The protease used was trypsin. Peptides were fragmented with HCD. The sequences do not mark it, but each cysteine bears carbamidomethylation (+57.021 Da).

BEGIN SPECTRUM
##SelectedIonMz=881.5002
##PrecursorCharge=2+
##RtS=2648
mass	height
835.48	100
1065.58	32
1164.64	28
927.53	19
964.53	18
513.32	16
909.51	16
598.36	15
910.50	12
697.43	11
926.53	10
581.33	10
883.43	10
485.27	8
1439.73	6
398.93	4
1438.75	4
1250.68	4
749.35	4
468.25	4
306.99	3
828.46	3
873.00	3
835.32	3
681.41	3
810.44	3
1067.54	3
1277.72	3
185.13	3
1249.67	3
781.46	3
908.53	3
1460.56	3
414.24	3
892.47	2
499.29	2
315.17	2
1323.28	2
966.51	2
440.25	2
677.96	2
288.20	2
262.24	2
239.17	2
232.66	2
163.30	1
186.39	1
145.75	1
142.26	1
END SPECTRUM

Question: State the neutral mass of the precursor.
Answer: 1760.986 Da = 2 × (m/z − 1.00728).

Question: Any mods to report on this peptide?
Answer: Yes. On the peptide: deamidation on Q9.

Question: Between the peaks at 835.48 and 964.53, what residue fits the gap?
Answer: The interval measures 129.05 and matches glutamine (Q) with deamidation, residue mass 129.04.

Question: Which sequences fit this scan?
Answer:
  IAVSNIVTQ(+0.98)PPQPGAIR	almost certain, 99%

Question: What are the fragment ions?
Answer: b2 185.13; y2 288.20; int SNI 315.17; int VSNI 414.24; b5-NH3 468.25; b5 485.27; y5 513.32; b6-NH3 581.33; b6 598.36; b7 697.43; b8-NH3 781.46; y8 835.48; prec-NH3²⁺ 873.00; b9-H2O 909.51; b9-NH3 910.50; b9 927.53; y9 964.53; y10 1065.58; y11 1164.64; b12 1249.67; b12 iso1 1250.68; y12 1277.72

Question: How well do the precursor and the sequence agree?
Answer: Calculation gives m/z 881.4965, hence an error of +4.2 ppm.